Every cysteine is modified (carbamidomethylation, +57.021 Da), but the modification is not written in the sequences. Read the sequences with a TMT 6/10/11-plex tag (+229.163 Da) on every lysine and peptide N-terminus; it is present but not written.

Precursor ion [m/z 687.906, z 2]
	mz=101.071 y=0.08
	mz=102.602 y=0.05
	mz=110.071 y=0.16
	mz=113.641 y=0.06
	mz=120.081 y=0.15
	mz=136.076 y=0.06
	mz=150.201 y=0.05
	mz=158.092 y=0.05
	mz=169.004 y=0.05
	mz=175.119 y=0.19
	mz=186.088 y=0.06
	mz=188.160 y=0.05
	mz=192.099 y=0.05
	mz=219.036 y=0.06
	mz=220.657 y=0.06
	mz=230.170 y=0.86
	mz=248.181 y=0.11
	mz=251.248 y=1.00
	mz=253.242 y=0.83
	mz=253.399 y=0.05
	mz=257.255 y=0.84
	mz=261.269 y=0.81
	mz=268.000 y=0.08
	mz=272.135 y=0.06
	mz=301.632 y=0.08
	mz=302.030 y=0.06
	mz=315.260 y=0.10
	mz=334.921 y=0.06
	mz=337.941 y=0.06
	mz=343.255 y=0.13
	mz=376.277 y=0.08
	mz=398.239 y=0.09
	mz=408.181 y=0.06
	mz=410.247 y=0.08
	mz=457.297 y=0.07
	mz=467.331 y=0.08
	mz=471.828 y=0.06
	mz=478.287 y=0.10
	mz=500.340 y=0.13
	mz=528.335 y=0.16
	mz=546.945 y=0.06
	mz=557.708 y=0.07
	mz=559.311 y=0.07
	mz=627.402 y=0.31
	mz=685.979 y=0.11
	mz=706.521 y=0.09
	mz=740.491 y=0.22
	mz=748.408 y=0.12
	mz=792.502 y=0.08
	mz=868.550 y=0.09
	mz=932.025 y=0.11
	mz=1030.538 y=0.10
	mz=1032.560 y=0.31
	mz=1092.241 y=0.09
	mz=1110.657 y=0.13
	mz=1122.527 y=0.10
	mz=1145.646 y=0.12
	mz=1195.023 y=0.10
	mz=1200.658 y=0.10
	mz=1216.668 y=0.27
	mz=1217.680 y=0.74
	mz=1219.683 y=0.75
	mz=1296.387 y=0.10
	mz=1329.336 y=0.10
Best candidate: INAVLQFANR
Probability correct: 0.99
Modifications: only the fixed ones | Elemental formula: C59[13C]4H104N17[15N]O16 | Calculated monoisotopic mass: 1373.7982 Da | Bond coverage: 7 of 9 | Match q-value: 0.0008 | From protein: Spectrin beta chain (MGAL_10B079156, A0A8B6DFL6) | Species: Mytilus galloprovincialis | Neutral mass: 1373.797 Da | Order not fixed by the main ion series: F7-N9
Assignments:
	mz=101.071 y=0.08 label=Imm-Q
	mz=102.602 y=0.05 label=?
	mz=110.071 y=0.16 label=?
	mz=113.641 y=0.06 label=?
	mz=120.081 y=0.15 label=Imm-F
	mz=136.076 y=0.06 label=?
	mz=150.201 y=0.05 label=?
	mz=158.092 y=0.05 label=y1-NH3
	mz=169.004 y=0.05 label=?
	mz=175.119 y=0.19 label=y1
	mz=186.088 y=0.06 label=?
	mz=188.160 y=0.05 label=?
	mz=192.099 y=0.05 label=?
	mz=219.036 y=0.06 label=?
	mz=220.657 y=0.06 label=?
	mz=230.170 y=0.86 label=cleaved tag
	mz=248.181 y=0.11 label=?
	mz=251.248 y=1.00 label=?
	mz=253.242 y=0.83 label=?
	mz=253.399 y=0.05 label=?
	mz=257.255 y=0.84 label=?
	mz=261.269 y=0.81 label=?
	mz=268.000 y=0.08 label=?
	mz=272.135 y=0.06 label=y2-NH3
	mz=301.632 y=0.08 label=?
	mz=302.030 y=0.06 label=?
	mz=315.260 y=0.10 label=a1
	mz=334.921 y=0.06 label=?
	mz=337.941 y=0.06 label=?
	mz=343.255 y=0.13 label=b1
	mz=376.277 y=0.08 label=?
	mz=398.239 y=0.09 label=?
	mz=408.181 y=0.06 label=?
	mz=410.247 y=0.08 label=?
	mz=457.297 y=0.07 label=b2
	mz=467.331 y=0.08 label=?
	mz=471.828 y=0.06 label=?
	mz=478.287 y=0.10 label=?
	mz=500.340 y=0.13 label=a3
	mz=528.335 y=0.16 label=b3
	mz=546.945 y=0.06 label=?
	mz=557.708 y=0.07 label=?
	mz=559.311 y=0.07 label=?
	mz=627.402 y=0.31 label=b4
	mz=685.979 y=0.11 label=?
	mz=706.521 y=0.09 label=?
	mz=740.491 y=0.22 label=b5
	mz=748.408 y=0.12 label=y6
	mz=792.502 y=0.08 label=?
	mz=868.550 y=0.09 label=b6
	mz=932.025 y=0.11 label=?
	mz=1030.538 y=0.10 label=?
	mz=1032.560 y=0.31 label=y9
	mz=1092.241 y=0.09 label=?
	mz=1110.657 y=0.13 label=?
	mz=1122.527 y=0.10 label=?
	mz=1145.646 y=0.12 label=?
	mz=1195.023 y=0.10 label=?
	mz=1200.658 y=0.10 label=?
	mz=1216.668 y=0.27 label=?
	mz=1217.680 y=0.74 label=?
	mz=1219.683 y=0.75 label=?
	mz=1296.387 y=0.10 label=?
	mz=1329.336 y=0.10 label=?

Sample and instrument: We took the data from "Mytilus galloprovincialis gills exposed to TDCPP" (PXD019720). Species: Mytilus galloprovincialis. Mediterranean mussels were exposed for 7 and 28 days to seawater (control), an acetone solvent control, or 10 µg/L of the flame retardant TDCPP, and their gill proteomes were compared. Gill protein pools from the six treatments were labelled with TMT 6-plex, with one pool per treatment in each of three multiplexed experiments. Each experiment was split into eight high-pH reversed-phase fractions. Proteolysis was carried out with trypsin. The instrument was LTQ Orbitrap Elite.